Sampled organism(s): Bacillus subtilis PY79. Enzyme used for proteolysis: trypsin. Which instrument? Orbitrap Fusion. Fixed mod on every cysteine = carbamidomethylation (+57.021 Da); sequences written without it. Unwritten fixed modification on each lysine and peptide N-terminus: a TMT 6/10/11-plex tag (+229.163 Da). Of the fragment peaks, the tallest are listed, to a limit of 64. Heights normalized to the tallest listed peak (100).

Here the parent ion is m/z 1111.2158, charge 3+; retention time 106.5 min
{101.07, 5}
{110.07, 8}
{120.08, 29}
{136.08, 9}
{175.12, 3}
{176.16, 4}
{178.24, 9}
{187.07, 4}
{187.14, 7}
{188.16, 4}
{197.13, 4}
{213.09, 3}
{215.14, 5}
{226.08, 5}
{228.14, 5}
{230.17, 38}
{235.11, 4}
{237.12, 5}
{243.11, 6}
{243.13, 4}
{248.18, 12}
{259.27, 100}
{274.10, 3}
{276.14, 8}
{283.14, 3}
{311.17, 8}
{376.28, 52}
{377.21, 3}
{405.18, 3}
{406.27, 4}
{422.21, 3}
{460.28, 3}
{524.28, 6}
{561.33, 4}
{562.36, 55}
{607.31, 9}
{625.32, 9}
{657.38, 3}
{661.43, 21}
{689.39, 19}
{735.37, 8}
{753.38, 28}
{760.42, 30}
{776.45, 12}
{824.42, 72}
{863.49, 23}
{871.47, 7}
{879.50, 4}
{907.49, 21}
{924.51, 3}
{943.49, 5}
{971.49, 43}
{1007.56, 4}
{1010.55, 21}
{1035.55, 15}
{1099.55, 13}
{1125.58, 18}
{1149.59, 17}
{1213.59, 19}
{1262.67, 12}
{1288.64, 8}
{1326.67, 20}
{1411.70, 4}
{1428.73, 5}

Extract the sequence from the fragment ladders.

The precursor m/z of 1111.2158 at charge 3+ translates to a neutral mass of 3330.626 Da.

Starting from water plus a proton (19.018), the y series reads from the C-terminus:
y1 376.28: +357.26 = K(+229.16)
y2 562.36: +186.08 = W
y3 661.43: +99.07 = V
y4 776.45: +115.02 = D
y5 863.49: +87.04 = S
y6 1010.55: +147.06 = F
y7 1125.58: +115.03 = D
y8 1288.64: +163.06 = Y
Spacing between the final y ion and MH+: 2042.99 = a gap, not read here

b series read N-terminus first; origin at a proton (1.007):
b1 377.21: +376.20 = M(+15.99) with the terminal +229.16
b2 524.28: +147.07 = F
b3 625.32: +101.04 = T
b4 753.38: +128.06 = Q
b5 824.42: +71.04 = A
b6 971.49: +147.07 = F
b7 1099.55: +128.06 = Q
b8 1213.59: +114.04 = N
b9 1326.67: +113.08 = L/I

Across the two ladders, b 1326.67 to the complement of y 1288.64: 717.33 = a gap, not read here

From these steps alone: M(ox)FTQAFQNL{717.33}YDFSDVWK. L is written for L/I.

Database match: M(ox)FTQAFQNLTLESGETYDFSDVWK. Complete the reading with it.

TLESGET accounts for the 717.33 gap (calc. 717.318).
Calculated mass 3330.616 Da; observed 3330.626 Da.

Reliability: 0.99
Peak identities: b5 at 824.42, y2 at 562.36, y1 at 376.28, b6 at 971.49, cleaved tag at 230.17, b5-CH4SO at 760.42, F immonium at 120.08, b4 at 753.38, y5 at 863.49, y6 at 1010.55, y3 at 661.43, b6-CH4SO at 907.49, b9 at 1326.67, b8 at 1213.59, b4-CH4SO at 689.39, y7 at 1125.58, b8-CH4SO at 1149.59, b7-CH4SO at 1035.55, b7 at 1099.55, y4 at 776.45, b9-CH4SO at 1262.67, Y immonium at 136.08, b3-H2O at 607.31, b3 at 625.32, internal FQ at 276.14, b4-H2O at 735.37, y8 at 1288.64, internal LT-CO at 187.14, internal QN at 243.11, b2 at 524.28, internal LT at 215.14, a6 at 943.49, Q immonium at 101.07, internal NL at 228.14, internal LT-H2O at 197.13, internal LE at 243.13, internal GE at 187.07, internal FS at 235.11, b3-CH4SO at 561.33, b1 at 377.21, internal ESG at 274.10, b2-CH4SO at 460.28